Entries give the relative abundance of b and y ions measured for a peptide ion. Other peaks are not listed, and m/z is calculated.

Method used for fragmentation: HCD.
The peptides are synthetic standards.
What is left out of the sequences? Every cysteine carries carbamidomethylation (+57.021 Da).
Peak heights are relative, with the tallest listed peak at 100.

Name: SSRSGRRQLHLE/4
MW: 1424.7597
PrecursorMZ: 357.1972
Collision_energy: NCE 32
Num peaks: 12
148.0604 44 y1
261.1445 8 y2
305.8338 8 b8^3
343.5284 12 b9^3
365.8721 14 y9^3
389.2148 100 b10^3
394.2177 8 b7^2
417.9058 9 y10^3
458.2470 9 b8^2
514.7891 46 b9^2
548.3045 7 y9^2
583.3185 26 b10^2

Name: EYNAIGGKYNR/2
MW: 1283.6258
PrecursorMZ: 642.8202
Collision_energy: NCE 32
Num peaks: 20
175.1190 5 y1
289.1619 3 y2
293.1132 9 b2
347.6852 3 y6^2
404.2272 6 y7^2
407.1561 17 b3
417.2112 1 b8^2
439.7458 5 y8^2
452.2252 7 y3
478.1932 14 b4
496.7672 9 y9^2
578.2989 4 y10^2
580.3202 4 y4
591.2773 1 b5
637.3416 12 y5
694.3631 100 y6
807.4471 44 y7
878.4843 22 y8
992.5272 23 y9
1110.5215 1 b10

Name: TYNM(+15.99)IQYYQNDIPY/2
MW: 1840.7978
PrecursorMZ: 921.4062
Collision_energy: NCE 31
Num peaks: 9
182.0812 3 y1
265.1183 9 b2
279.1339 100 y2
526.1966 7 b4
639.2807 4 b5
767.3392 4 b6
912.4098 4 y7
930.4026 5 b7
1450.5944 2 b11

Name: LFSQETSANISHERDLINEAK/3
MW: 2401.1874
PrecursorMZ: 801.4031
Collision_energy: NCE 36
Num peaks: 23
147.1128 63 y1
218.1499 78 y2
261.1598 98 b2
347.1925 16 y3
348.1918 15 b3
461.2354 70 y4
574.3195 12 y5
656.3362 45 y11^2
687.4036 33 y6
712.8782 13 y12^2
769.8997 37 y13^2
805.4183 32 y14^2
848.9343 69 y15^2
899.4581 100 y16^2
958.5316 30 y8
963.9794 62 y17^2
1028.5083 11 b18^2
1071.5248 77 y19^2
1087.5742 17 y9
1224.6332 46 y10
1311.6652 74 y11
1424.7493 12 y12
1538.7921 14 y13

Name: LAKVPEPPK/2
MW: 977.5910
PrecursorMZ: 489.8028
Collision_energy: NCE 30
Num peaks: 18
147.1128 6 y1
185.1284 14 b2
244.1656 15 y2
284.1605 2 y5^2
313.2234 13 b3
341.2183 100 y3
368.2236 4 b7^2
397.7422 24 y7^2
412.2918 44 b4
433.2607 11 y8^2
470.2609 3 y4
509.3446 1 b5
567.3137 77 y5
638.3872 10 b6
666.3821 35 y6
735.4399 1 b7
794.4771 20 y7
865.5142 11 y8

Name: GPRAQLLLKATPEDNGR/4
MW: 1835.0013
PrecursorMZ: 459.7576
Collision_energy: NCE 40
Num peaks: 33
155.0815 4 b2
156.0949 2 b3^2
175.1190 38 y1
191.6135 2 b4^2
232.1404 26 y2
255.6428 6 b5^2
311.1826 16 b3
312.1848 9 b6^2
344.1565 11 y6^2
346.1833 100 y3
350.2257 1 b10^3
368.7269 4 b7^2
382.2197 12 b4
394.6803 1 y7^2
425.2689 4 b8^2
461.2103 79 y4
489.3164 1 b9^2
494.2463 5 y9^2
510.2783 55 b5
524.8349 18 b10^2
550.7884 1 y10^2
575.3588 16 b11^2
590.2529 25 y5
623.3624 43 b6
623.8851 1 b12^2
687.3057 25 y6
736.4464 26 b7
788.3533 8 y7
849.5305 29 b8
859.3904 17 y8
977.6255 3 b9
987.4854 3 y9
1100.5695 1 y10

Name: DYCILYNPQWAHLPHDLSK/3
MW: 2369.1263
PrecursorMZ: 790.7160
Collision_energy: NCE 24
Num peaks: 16
147.1128 7 y1
234.1448 3 y2
279.0975 10 b2
347.2289 4 y3
439.1282 47 b3
552.2123 15 b4
665.2963 7 b5
696.3675 15 y6
714.8727 36 y12^2
771.8942 32 y13^2
853.4259 75 y14^2
909.9680 100 y15^2
946.5105 4 y8
966.5099 48 y16^2
1017.5476 7 y9
1046.5253 29 y17^2

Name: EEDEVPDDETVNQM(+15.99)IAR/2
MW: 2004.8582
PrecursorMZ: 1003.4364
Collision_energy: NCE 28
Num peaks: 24
175.1190 2 y1
246.1561 4 y2
259.0925 4 b2
359.2401 2 y3
374.1194 8 b3
503.1620 33 b4
506.2755 3 y4
602.2304 26 b5
634.3341 3 y5
699.2832 1 b6
702.8248 38 y12^2
748.3770 12 y6
752.3590 7 y13^2
847.4454 4 y7
874.3938 1 y15^2
929.3370 1 b8
948.4931 6 y8
1058.3796 1 b9
1077.5358 4 y9
1192.5626 4 y10
1258.4957 1 b11
1307.5896 3 y11
1404.6423 100 y12
1503.7108 3 y13

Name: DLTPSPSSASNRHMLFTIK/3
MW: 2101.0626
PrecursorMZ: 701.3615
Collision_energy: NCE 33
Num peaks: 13
147.1128 23 y1
229.1183 73 b2
260.1969 15 y2
330.1660 23 b3
361.2445 11 y3
508.3130 7 y4
702.8745 5 y12^2
746.3904 16 y13^2
794.9169 92 y14^2
838.4329 44 y15^2
886.9592 100 y16^2
889.4964 4 y7
937.4831 17 y17^2

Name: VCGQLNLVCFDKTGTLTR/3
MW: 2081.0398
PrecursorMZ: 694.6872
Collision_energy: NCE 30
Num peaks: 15
175.1190 20 y1
260.1064 37 b2
389.2507 10 y3
547.3198 11 y5
599.7979 33 y10^2
648.3675 9 y6
649.3321 28 y11^2
705.8741 20 y12^2
762.8956 54 y13^2
819.4376 40 y14^2
884.4658 22 b8
891.4894 22 y8
911.9777 100 y16^2
991.9930 26 y17^2
1198.5885 22 y10

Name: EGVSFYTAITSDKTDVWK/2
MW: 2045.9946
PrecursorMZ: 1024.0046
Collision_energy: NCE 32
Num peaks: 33
147.1128 20 y1
187.0713 32 b2
286.1397 18 b3
333.1921 46 y2
373.1718 10 b4
432.2605 11 y3
520.2402 11 b5
540.2720 4 y9^2
547.2875 6 y4
596.8140 4 y10^2
632.3326 8 y11^2
648.3351 20 y5
682.8564 8 y12^2
683.3035 10 b6
764.3881 15 y13^2
776.4301 31 y6
784.3512 4 b7
837.9223 10 y14^2
855.3883 8 b8
881.4384 24 y15^2
891.4570 16 y7
959.4833 9 y17^2
968.4724 4 b9
978.4891 40 y8
1079.5367 100 y9
1192.6208 66 y10
1263.6580 58 y11
1364.7056 85 y12
1527.7689 49 y13
1615.7487 11 b15
1674.8374 12 y14
1714.8170 5 b16
1761.8694 8 y15

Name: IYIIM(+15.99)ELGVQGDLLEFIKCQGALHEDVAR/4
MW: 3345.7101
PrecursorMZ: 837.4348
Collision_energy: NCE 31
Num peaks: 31
175.1190 31 y1
277.1547 100 b2
345.2245 14 y3
390.2387 44 b3
460.2514 12 y4
589.2940 17 y5
650.3582 11 b5
692.3435 21 y12^2
726.3529 29 y6
748.8856 8 y13^2
767.0548 11 y20^3
779.4008 13 b6
819.0848 8 y22^3
822.4197 28 y14^2
839.4370 10 y7
886.9410 16 y15^2
892.4849 9 b7
910.4741 11 y8
943.4831 20 y16^2
967.4955 19 y9
1000.0251 23 y17^2
1048.5747 14 b9
1057.5386 17 y18^2
1078.5493 13 y28^3
1086.0493 22 y19^2
1095.5542 11 y10
1150.0786 25 y20^2
1199.6128 12 y21^2
1228.1235 23 y22^2
1255.5848 17 y11
1284.6655 10 y23^2

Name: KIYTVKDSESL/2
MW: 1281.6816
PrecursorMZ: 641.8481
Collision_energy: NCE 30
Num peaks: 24
132.1019 29 y1
219.1339 93 y2
242.1863 68 b2
348.1765 4 y3
405.2496 29 b3
424.7475 3 b7^2
435.2086 3 y4
468.2635 5 b8^2
506.2973 9 b4
521.2586 1 y9^2
532.7848 13 b9^2
550.2355 2 y5
576.3008 24 b10^2
605.3657 28 b5
678.3304 47 y6
733.4607 5 b6
777.3989 22 y7
848.4876 6 b7
878.4465 33 y8
935.5197 4 b8
1041.5099 100 y9
1064.5623 12 b9
1151.5942 1 b10
1154.5940 8 y10